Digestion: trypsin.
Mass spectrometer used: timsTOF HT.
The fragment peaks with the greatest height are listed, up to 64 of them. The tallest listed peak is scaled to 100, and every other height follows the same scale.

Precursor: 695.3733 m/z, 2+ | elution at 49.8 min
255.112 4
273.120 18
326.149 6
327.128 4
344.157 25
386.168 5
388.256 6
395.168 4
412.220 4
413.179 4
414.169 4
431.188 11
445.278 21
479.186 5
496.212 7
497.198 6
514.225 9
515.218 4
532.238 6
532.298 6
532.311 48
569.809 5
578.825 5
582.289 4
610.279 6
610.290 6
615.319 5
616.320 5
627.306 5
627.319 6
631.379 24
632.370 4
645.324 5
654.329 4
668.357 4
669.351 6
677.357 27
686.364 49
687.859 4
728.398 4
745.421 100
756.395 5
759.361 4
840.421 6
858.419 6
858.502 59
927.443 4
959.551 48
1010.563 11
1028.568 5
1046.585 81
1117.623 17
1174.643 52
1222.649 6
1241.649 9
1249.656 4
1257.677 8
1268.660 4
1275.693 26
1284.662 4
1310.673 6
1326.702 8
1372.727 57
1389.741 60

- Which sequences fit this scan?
  NTGASTINVSGLGAK, probability 0.99

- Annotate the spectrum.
  y8 at 745.421 | y11 at 1046.585 | precursor at 1389.741 | y9 at 858.502 | y13 at 1174.643 | precursor-18^2 at 686.364 | y6 at 532.311 | y10 at 959.551 | y14 at 1275.693 | b4 at 344.157 | y7 at 631.379 | y5 at 445.278 | b3 at 273.120 | y12 at 1117.623 | b5 at 431.188 | b6-18 at 514.225 | y14-18 at 1257.677 | b9-18 at 840.421 | b6 at 532.238 | b4-18 at 326.149 | y4 at 388.256 | y13-18^2 at 578.825 | b7 at 645.324 | y11-18 at 1028.568 | b7-18 at 627.306 | b5-18 at 413.179 | b8 at 759.361 | b3-18 at 255.112 | y8-17 at 728.398 | b4-17 at 327.128

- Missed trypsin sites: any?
  The peptide contains none.

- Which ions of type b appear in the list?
  b3, b4, b5, b6, b7 and b8.

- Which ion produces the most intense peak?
  The peak at m/z 745.421 comes from y8, that is, the last 8 residues (NVSGLGAK), charge 1+.